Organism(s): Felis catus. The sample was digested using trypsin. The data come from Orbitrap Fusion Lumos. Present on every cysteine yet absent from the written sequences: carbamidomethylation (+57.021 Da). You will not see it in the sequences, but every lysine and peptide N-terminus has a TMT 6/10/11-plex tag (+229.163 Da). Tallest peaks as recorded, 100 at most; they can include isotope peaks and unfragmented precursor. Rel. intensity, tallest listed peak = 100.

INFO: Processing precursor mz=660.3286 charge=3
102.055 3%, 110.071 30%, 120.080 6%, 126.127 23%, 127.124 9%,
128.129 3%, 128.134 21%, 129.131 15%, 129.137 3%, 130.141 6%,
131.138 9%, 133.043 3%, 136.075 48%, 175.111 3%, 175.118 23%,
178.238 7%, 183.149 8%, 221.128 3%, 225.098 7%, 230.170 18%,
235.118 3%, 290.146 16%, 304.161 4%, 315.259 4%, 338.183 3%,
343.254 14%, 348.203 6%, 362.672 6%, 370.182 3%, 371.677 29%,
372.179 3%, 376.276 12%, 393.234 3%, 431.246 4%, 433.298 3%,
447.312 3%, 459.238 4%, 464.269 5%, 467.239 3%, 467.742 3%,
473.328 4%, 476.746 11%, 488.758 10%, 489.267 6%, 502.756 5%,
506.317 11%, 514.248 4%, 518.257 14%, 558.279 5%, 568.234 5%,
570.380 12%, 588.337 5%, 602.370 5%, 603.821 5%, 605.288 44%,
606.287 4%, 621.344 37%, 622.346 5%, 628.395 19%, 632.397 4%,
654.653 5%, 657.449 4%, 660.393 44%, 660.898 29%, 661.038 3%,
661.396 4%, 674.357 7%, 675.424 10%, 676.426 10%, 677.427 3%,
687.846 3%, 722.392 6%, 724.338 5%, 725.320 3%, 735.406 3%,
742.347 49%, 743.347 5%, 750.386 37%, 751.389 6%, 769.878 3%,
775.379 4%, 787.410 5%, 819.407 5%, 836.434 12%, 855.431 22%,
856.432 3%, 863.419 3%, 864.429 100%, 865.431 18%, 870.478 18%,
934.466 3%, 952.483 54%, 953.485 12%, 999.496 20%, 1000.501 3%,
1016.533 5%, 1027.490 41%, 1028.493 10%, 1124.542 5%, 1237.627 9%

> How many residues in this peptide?
Residues: 14.

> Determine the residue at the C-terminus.
Arginine, written R.

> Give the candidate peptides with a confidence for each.
1) LYDENYPIHSVEDR (secure)

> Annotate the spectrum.
ion	m/z
imm E	102.055
imm H	110.071
reporter	126.127
reporter	127.124
reporter	128.129
reporter	128.134
reporter	129.131
reporter	129.137
reporter	130.141
reporter	131.138
imm Y	136.075
y1	175.118
HS internal	225.098
intact tag	230.170
y2	290.146
a1	315.259
IHS internal	338.183
b1	343.254
PIH internal	348.203
y6-H2O²⁺	362.672
y6²⁺	371.677
y6²⁺+i	372.179
y8-H2O²⁺	467.742
y8²⁺	476.746
b2	506.317
y4	518.257
y9²⁺	558.279
y5	605.288
y5+i	606.287
b3	621.344
b3+i	622.346
precursor-NH3³⁺	654.653
b9²⁺	687.846
a4	722.392
y6-H2O	724.338
y6-NH3	725.320
y6	742.347
y6+i	743.347
b4	750.386
b4+i	751.389
a5	836.434
y7	855.431
y7+i	856.432
b5	864.429
b5+i	865.431
y8-H2O	934.466
y8	952.483
y8+i	953.485
a6	999.496
a6+i	1000.501
b6	1027.490
b6+i	1028.493
b7	1124.542
b8	1237.627

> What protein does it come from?
Glycine amidinotransferase (GATM, A0ABI8A4C5), residues 254 to 267 (not unique: other genes encoding it, 1).

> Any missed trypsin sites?
No missed sites.

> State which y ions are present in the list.
y1, y2, y4, y5, y6, y7, y8 and y9.

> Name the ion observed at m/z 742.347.
The ion y6 gives the peak at m/z 742.347; it corresponds to the last 6 residues (HSVEDR), charge 1+.